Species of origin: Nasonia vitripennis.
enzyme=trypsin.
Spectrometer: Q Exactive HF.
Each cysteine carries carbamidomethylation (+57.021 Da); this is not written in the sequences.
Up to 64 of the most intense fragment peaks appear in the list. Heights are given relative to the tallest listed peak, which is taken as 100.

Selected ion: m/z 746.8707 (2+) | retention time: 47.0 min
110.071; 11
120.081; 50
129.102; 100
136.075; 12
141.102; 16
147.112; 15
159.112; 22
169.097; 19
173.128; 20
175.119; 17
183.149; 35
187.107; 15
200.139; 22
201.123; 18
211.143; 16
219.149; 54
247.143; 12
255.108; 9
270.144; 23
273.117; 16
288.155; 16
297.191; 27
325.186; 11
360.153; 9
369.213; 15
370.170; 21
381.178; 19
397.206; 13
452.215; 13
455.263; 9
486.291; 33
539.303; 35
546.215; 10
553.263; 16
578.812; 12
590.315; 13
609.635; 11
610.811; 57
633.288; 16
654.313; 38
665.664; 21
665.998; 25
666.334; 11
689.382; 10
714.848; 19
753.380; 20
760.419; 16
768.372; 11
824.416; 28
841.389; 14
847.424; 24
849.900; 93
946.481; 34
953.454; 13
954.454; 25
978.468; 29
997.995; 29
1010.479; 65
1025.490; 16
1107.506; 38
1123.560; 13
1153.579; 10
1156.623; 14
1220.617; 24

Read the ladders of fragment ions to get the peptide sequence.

The neutral mass calculated from the precursor m/z 746.8707 and charge 2+ is 1491.727 Da.

Take water plus a proton (19.018) as the start and read the y series from the C-terminus:
y1 147.112: +128.094 = K
y3 381.178: +234.066 = tentatively M(+15.99) + S, order unknown
y4 452.215: +71.037 = A
y5 553.263: +101.048 = T
y6 654.313: +101.050 = T
y7 753.380: +99.067 = V
y8 824.416: +71.036 = A
y9 953.454: +129.038 = E
y10 1010.479: +57.025 = G
y11 1123.560: +113.081 = L/I
y12 1220.617: +97.057 = P
Remainder from the last y ion to MH+: 272.12 = a gap that this step does not resolve

b series read N-terminus first; origin at a proton (1.007):
b? 273.117: +272.110 = a gap that this step does not resolve
b? 370.170: +97.053 = P

That gives [gap 272.110]PLGEAVTTA[gap 234.066]K; these steps do not settle the rest. Leu and Ile weigh the same, so both are written L.

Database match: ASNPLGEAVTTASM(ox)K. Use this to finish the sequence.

ASN accounts for the 272.110 gap (calc. 272.112).
SM(ox) accounts for the 234.066 gap (calc. 234.067).
Peptide mass: 1491.724 Da (calculated).

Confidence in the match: confident, 99%
Peak labels: 147.11 [y1 +K] | 381.18 [y3 +SM(ox)] | 452.22 [y4 +A] | 553.26 [y5 +T] | 654.31 [y6 +T] | 753.38 [y7 +V] | 824.42 [y8 +A] | 953.45 [y9 +E] | 1010.48 [y10 +G] | 1123.56 [y11 +L] | 1220.62 [y12 +P] | 610.81 [y12^2] | 273.12 [b3 +ASN] | 370.17 [b4 +P] | 129.10 [y1-18] | 590.32 [y6-64] | 689.38 [y7-64] | 760.42 [y8-64] | 946.48 [y10-64] | 1156.62 [y12-64] | 578.81 [y12-64^2] | 255.11 [b3-18] | 325.19 [internal-NPL] | 397.21 [internal-PLGE]
Another precursor seems to contribute: FVPAKPFDADKAWNDHLNR (3+, m/z 747.71): 175.12 [y1] | 247.14 [b2] | 539.30 [y4] | 768.37 [y6] | 954.45 [y7] | 1025.49 [y8] | 1153.58 [y9]